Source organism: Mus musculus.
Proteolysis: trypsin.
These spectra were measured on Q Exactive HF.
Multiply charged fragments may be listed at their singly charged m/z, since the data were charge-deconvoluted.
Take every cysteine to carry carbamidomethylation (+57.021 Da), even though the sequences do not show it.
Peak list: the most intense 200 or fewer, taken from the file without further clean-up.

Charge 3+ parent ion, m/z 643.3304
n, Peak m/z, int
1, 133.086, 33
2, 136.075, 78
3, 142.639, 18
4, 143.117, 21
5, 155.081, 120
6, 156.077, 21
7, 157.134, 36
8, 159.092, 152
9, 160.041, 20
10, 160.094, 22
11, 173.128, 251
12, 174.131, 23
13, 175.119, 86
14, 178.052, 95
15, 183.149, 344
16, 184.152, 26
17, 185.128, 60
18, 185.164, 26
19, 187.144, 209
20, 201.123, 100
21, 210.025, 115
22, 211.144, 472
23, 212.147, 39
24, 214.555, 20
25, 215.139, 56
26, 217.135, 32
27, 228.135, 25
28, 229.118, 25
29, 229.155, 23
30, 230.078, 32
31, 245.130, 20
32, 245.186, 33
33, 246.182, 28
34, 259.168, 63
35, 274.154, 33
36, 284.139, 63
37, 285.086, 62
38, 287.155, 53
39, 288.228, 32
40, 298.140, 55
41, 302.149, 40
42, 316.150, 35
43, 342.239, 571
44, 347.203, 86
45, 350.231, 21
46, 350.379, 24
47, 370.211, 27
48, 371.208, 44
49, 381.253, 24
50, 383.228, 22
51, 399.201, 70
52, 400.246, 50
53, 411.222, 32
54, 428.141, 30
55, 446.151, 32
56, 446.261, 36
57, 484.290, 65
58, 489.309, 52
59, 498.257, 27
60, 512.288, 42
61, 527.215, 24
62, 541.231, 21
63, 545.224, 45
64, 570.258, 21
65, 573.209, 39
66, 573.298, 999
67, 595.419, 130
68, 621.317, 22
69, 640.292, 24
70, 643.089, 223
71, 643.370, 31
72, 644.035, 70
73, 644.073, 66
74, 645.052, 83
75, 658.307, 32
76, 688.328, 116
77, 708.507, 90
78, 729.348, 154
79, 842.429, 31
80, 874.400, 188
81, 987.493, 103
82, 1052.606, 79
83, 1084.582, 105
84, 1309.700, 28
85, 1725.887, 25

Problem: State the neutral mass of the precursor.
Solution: M = (m/z − 1.00728) × 3 = 1926.969 Da.

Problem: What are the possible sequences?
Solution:
#1 IAVGSDADIVIWDPEATR (firm, 98%)

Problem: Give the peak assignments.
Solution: 175.12 is y1, 347.20 is y3, 573.30 is y5, 287.16 is y5(2+), 688.33 is y6, 874.40 is y7, 987.49 is y8, 185.13 is b2, 729.35 is b8, 842.43 is b9, 157.13 is a2, 228.14 is AVG internal, 298.14 is PEA internal, 159.09 is immonium W, 160.09 is immonium W M+1

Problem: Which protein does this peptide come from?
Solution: Dihydropyrimidinase (Dpys, Q9EQF5), residues 395 to 412.